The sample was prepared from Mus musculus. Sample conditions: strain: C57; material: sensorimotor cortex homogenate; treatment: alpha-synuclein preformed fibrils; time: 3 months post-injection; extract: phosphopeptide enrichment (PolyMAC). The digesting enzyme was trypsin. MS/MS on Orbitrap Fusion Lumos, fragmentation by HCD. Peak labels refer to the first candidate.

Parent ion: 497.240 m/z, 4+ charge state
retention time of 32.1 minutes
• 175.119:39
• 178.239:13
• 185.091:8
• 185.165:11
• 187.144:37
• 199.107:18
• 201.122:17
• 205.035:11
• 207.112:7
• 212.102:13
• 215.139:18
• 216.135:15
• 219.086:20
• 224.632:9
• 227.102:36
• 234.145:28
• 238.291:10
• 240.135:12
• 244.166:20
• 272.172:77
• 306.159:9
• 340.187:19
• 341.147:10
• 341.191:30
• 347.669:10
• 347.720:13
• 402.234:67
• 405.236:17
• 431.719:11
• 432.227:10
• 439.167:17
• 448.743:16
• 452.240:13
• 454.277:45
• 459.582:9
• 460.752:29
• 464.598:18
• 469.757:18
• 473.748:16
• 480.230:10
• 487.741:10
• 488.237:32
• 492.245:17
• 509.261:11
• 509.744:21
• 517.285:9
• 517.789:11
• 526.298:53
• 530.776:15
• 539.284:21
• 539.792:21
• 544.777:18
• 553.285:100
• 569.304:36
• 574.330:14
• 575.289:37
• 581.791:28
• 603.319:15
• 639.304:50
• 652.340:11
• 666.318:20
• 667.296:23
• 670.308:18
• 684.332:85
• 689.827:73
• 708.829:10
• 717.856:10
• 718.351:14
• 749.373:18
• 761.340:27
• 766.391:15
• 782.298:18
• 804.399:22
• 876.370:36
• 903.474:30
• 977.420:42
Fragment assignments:
175.119: y1+
240.135: b2-H2O+
272.172: y2+
340.187: internal PEL
341.147: internal ENP
341.191: y3-H3PO4+
432.227: b7++
439.167: y3+
448.743: y8-H3PO4++
454.277: y4-H3PO4+
487.741: b8-H2O++
488.237: b8-NH3++
544.777: b9-NH3++
553.285: b9++
569.304: y5-H3PO4+
652.340: b5+
684.332: y6-H3PO4+
708.829: b12-H2O++
717.856: b12++
718.351: b12++ isotope
766.391: b6+
782.298: y6+
977.420: y8-NH3+
Putative IDs:
- KEHKENPELVDDLS(ph)PR | 99%
Mods: phosphorylation on S14 | Molecular formula: C81H133N24O32P | Calculated monoisotopic mass: 1984.9255 Da | Matched intensity: 38% | Bonds covered: 9 of 15 | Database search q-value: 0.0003 | Protein match: Protein piccolo (Pclo, Q9QYX7) | Location: 1426-1441 | Taxon: Mus musculus | Residues whose order the peaks leave open: K1-E5, E8-L9